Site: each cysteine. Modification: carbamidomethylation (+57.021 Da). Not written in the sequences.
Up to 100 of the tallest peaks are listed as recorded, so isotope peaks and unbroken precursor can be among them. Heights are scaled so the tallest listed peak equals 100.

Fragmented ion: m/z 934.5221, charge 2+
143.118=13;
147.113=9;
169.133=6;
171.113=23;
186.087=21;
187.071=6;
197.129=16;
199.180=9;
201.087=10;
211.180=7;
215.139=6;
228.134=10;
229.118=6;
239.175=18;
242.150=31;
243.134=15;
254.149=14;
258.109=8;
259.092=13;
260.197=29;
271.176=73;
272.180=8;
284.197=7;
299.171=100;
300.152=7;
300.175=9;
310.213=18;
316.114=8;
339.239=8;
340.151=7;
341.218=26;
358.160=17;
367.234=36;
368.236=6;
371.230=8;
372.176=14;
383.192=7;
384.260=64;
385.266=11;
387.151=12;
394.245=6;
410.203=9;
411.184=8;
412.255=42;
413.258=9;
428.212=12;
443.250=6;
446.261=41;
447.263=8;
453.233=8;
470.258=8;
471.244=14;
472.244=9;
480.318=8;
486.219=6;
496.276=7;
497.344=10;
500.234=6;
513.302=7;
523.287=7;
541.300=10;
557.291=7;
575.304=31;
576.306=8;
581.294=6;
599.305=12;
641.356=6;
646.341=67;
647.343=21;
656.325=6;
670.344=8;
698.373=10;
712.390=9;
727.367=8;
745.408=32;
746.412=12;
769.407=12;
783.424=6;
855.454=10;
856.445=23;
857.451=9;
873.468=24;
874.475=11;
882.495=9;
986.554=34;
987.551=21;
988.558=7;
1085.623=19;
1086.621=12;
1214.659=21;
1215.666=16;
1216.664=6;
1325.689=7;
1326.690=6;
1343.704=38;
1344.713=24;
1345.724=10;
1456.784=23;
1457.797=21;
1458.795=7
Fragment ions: 147.113 y1 | 260.197 y2 | 446.261 y4 | 575.304 y5 | 646.341 y6 | 745.408 y7 | 873.468 y8 | 986.554 y9 | 1085.623 y10 | 1214.659 y11 | 1343.704 y12 | 1456.784 y13 | 171.113 b2 | 242.150 b3 | 299.171 b4 | 412.255 b5 | 783.424 b8 | 882.495 b9 | 371.230 y3-H2O | 557.291 y5-H2O | 855.454 y8-H2O | 856.445 y8-NH3 | 1325.689 y12-H2O | 394.245 b5-H2O | 143.118 a2 | 271.176 a4 | 384.260 a5 | 186.087 internal GAG | 187.071 internal EG | 201.087 internal AE | 215.139 internal IE-CO | 228.134 internal QV | 229.118 internal EV | 243.134 internal IE | 258.109 internal AEG | 259.092 internal EE | 284.197 internal GLI | 316.114 internal EGE | 340.151 internal EEV-H2O | 341.218 internal VIQ | 358.160 internal EEV | 372.176 internal IEE | 387.151 internal AEGE | 428.212 internal QVAE | 470.258 internal EVIQ | 471.244 internal IEEV | 272.180 a4 iso1 | 300.175 b4 iso1 | 385.266 a5 iso1 | 413.258 b5 iso1 | 447.263 y4 iso1 | 472.244 internal IEEV iso1 | 576.306 y5 iso1 | 647.343 y6 iso1 | 746.412 y7 iso1 | 857.451 y8-NH3 iso1 | 874.475 y8 iso1 | 987.551 y9 iso1 | 988.558 y9 iso2 | 1086.621 y10 iso1 | 1215.666 y11 iso1 | 1216.664 y11 iso2 | 1326.690 y12-H2O iso1 | 1344.713 y12 iso1 | 1345.724 y12 iso2 | 1457.797 y13 iso1 | 1458.795 y13 iso2
Top hit: IGAGLIEEVIQVAEGELK, 0.99
Chemical formula: C83H142N20O28 | Calculated monoisotopic mass: 1867.0302 Da | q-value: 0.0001 | Protein: NADH dehydrogenase [ubiquinone] 1 alpha subcomplex subunit 5 (MMYC01_200979, A0A175WED9) | Residues: 196-213 | Taxon: Madurella mycetomatis | Order not fixed by the main ion series: I1-G2, G15-E16

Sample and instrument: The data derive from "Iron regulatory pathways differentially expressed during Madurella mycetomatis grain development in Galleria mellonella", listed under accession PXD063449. In terms of species, the sample is from Madurella mycetomatis. Madurella mycetomatis grain formation was studied in a Galleria mellonella larval infection model by transcriptomics. Recorded for this sample: strain: MM55; material: mycelia; treatment: iron limitation; time: 7 days; medium: iron-deplete yeast nitrogen base with glucose and glutamine, pH 6.5; extract: SDS lysate, FASP tryptic digest. The protease here was trypsin. Mass spectrometer Q Exactive, fragmentation HCD.